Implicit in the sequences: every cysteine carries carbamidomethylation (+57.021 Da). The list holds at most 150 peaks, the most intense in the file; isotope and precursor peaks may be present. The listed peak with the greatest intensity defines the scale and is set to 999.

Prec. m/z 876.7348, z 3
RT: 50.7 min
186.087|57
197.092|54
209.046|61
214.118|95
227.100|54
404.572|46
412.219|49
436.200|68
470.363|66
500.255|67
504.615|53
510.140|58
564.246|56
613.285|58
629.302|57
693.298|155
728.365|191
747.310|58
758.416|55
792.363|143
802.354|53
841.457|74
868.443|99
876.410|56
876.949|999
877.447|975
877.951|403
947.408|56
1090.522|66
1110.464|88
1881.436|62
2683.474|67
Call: VNPEGKYDQEYTNANIVEQGM(ox)GR
ID confidence: 90%
Mods: oxidation on M21
Molecular formula: C110H170N32O41S
Calculated monoisotopic mass: 2627.1922 Da
Precursor error: -3.7 ppm
Explained intensity: 22%
Cleavages seen: 6 of 22
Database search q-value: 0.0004
Source protein: Putative monohem cytochrome c (NITMOv2_3641, A0A0K2GGE8)
Measured neutral mass: 2627.183 Da
Residues the ladder does not order: V1-N2, P3-N13, A14-I16, G20-R23
Peak assignments: 436.200: y_4; 564.246: y_5; 693.298: y_6; 792.363: y_7; 1090.522: y_10; 214.118: b_2; 500.255: y_5-CH4SO; 629.302: y_6-CH4SO; 728.365: y_7-CH4SO; 197.092: b_2-NH3; 412.219: internal PEGK

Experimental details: Origin (species): Nitrospira moscoviensis. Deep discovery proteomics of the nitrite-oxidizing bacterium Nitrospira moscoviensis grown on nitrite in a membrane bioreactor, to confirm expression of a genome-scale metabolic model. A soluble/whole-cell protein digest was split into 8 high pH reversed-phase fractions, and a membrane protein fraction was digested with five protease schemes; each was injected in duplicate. Conditions of this sample: run type: fraction series; strain: M-1; genome: NZ_CP011801.1; material: cells; medium: NOB mineral salts medium with nitrite; setting: membrane bioreactor, steady state; extract: soluble protein fraction, high pH reversed-phase fractionated; fraction: high pH fraction 5. Digest: trypsin. Instrument: Q Exactive.